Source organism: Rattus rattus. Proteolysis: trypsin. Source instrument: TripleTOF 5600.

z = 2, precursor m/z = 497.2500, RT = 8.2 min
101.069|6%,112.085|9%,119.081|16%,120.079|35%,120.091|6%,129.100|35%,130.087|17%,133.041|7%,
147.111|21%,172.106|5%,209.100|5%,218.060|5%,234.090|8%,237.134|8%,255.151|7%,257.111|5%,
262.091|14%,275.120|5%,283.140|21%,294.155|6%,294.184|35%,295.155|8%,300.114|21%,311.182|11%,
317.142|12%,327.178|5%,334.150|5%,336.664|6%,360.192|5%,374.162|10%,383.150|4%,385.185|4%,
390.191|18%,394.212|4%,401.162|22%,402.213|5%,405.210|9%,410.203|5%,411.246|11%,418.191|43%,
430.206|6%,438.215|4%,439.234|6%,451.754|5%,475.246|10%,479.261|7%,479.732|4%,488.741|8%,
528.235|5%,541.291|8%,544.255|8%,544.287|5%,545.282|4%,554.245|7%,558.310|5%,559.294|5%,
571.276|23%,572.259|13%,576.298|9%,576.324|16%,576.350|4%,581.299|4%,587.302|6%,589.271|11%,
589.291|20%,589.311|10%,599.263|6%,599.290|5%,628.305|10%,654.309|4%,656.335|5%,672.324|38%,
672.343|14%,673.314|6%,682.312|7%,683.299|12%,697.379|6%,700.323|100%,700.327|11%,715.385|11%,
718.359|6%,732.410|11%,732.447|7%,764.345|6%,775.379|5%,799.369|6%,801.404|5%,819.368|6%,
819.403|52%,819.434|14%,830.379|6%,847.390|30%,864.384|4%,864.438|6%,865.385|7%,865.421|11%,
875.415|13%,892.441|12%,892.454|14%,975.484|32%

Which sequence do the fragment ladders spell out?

The precursor is at m/z 497.2500, its charge is 2+, and its neutral mass is 992.485 Da.

y series read C-terminus first; origin at water plus a proton (19.018):
y1 147.111: +128.093 = K
y2 294.184: +147.073 = F
y4 479.261: +185.077 = a gap, perhaps A + N, or G + Q
y5 576.324: +97.063 = P
y6 732.410: +156.086 = R
y7 892.441: +160.031 = C(+57.02)
From: last y ion; to: whole peptide (MH+); difference: 101.05 = T

From the N-terminus, the b series, with one proton (1.007) as its origin:
b ion 418.191: +417.184 = a gap that this step does not resolve
b ion 572.259: +154.068 = a gap, perhaps G + P
b ion 700.323: +128.064 = Q
b ion 847.390: +147.067 = F
Taking water and the last b ion from MH+ leaves 128.09 = K

From b 572.259, y 479.261 and the neutral mass: 57.02 = G

Calculated mass 992.486 Da; matched peptide TC(cam)RPGQFK.

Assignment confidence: 99%
Peak labels: 120.079 -> F immonium | 130.087 -> y1-NH3 | 133.041 -> C(cam) immonium | 147.111 -> y1 | 234.090 -> a2 | 283.140 -> int PGQ | 294.184 -> y2 | 311.182 -> int RPG | 390.191 -> a3 | 401.162 -> b3-NH3 | 405.210 -> y3-NH3 | 418.191 -> b3 | 430.206 -> int PGQF | 438.215 -> y7-NH3++ | 479.261 -> y4 | 488.741 -> precursor-NH3++ | 554.245 -> b5-H2O | 559.294 -> y5-NH3 | 572.259 -> b5 | 576.324 -> y5 | 672.324 -> a6 | 682.312 -> b6-H2O | 683.299 -> b6-NH3 | 700.323 -> b6 | 715.385 -> y6-NH3 | 732.410 -> y6 | 847.390 -> b7 | 875.415 -> y7-NH3 | 892.441 -> y7